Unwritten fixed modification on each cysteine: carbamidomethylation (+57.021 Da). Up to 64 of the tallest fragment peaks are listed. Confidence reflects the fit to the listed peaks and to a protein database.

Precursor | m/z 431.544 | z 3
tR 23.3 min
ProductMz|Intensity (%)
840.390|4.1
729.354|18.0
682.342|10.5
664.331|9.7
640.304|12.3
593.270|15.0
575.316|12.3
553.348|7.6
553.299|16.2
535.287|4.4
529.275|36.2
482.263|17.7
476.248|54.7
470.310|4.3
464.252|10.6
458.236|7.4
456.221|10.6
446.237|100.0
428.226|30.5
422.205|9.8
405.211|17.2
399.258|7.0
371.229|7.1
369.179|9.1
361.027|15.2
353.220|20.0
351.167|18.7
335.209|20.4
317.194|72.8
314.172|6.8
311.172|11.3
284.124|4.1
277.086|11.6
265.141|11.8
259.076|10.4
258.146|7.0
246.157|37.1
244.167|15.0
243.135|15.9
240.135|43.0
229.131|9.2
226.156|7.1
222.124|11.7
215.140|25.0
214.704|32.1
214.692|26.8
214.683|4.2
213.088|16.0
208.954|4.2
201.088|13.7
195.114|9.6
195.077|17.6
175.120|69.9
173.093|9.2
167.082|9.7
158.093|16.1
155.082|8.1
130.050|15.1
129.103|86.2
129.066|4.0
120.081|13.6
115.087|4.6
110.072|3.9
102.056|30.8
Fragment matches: y(1) +R at 175.120 | y(2) +A at 246.157 | y(3) +A at 317.194 | y(4) +E at 446.237 | y(5) +M(ox) at 593.270 | b(2) +EK at 258.146 | b(3) +L at 371.229 | y(1)-NH3 at 158.093 | y(2)-NH3 at 229.131 | y(4)-H2O at 428.226 | y(5)-CH4SO at 529.275 | y(7)-CH4SO at 729.354 | b(2)-H2O at 240.135 | b(3)-H2O at 353.220 | b(4)-H2O at 482.263 | b(5)-H2O at 553.299 | b(6)-H2O at 682.342 | a(1) at 102.056 | int(EA-CO) at 173.093 | int(EA) at 201.088 | int(LE-CO) at 215.140 | int(LE) at 243.135 | int(EM(ox)-H2O) at 259.076 | int(EM(ox)) at 277.086 | int(LEA) at 314.172
Proposed sequence: EKLEAEM(ox)EAAR
Est. probability: 99%
Modifications: oxidation on M7 | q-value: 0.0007 | Protein: Paraspeckle component 1 (PSPC1, Q8WXF1) | Position in protein: 302-312 | Protein's organism: Homo sapiens | Neutral mass: 1291.610 Da

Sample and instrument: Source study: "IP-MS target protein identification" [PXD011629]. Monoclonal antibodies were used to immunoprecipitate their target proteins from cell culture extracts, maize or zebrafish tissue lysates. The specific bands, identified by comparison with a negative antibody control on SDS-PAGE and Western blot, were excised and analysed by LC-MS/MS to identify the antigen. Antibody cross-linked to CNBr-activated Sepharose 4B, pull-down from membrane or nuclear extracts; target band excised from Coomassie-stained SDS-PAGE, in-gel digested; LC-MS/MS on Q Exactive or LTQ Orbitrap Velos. Sample details: material: SDS-PAGE gel band of immunoprecipitate; treatment: immunoprecipitation with monoclonal antibody; extract: antibody pull-down, in-gel digest. Proteolysis was carried out with trypsin. MS2 fragmentation method: HCD.